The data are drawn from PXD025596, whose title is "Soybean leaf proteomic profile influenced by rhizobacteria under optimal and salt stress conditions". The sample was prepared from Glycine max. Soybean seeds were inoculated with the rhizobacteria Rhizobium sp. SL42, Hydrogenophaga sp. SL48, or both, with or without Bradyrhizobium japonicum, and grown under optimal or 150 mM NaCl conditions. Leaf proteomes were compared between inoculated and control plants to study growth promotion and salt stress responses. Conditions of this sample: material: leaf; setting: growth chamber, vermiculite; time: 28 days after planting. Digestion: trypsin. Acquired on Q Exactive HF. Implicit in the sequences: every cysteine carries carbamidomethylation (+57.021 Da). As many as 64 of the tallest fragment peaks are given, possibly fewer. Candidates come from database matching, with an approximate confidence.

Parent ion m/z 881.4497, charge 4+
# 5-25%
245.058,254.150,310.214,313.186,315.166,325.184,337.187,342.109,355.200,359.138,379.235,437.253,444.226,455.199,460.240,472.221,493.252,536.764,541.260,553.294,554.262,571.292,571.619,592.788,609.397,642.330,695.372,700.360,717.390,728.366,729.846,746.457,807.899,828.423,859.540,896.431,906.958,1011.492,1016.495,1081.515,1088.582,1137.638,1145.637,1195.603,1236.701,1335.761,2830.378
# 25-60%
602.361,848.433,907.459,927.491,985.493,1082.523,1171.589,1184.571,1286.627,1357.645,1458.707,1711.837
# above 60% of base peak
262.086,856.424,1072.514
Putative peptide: M[Oxidation]NPLVSVLHLYDVVNTPGVTADVSHMDTGAVVR
Reliability: secure
Molecular formula: C153H248N42O49S2
Precursor mass error: +1.4 ppm
Intensity explained: 69%
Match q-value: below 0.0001
Interpreted peaks:
y6 602.361
y7 717.390
y8 848.433
y9 985.493
y9++ 493.252
y10 1072.514
y10++ 536.764
y11 1171.589
y12 1286.627
y13 1357.645
y14 1458.707
y14++ 729.846
y16++ 807.899
y17 1711.837
y17++ 856.424
y18++ 906.958
b2 262.086
b3 359.138
b4 472.221
b5 571.292
y7-NH3 700.360
b2-NH3 245.058
b3-NH3 342.109
b4-NH3 455.199
b5-NH3 554.262
a4 444.226
int PGV 254.150
int PLV 310.214
int VVN 313.186
int VNT 315.166
int TPGV 355.200
int SVLH 437.253
int PGVTAD 541.260
int PLVSVL 609.397
y18++ iso1 907.459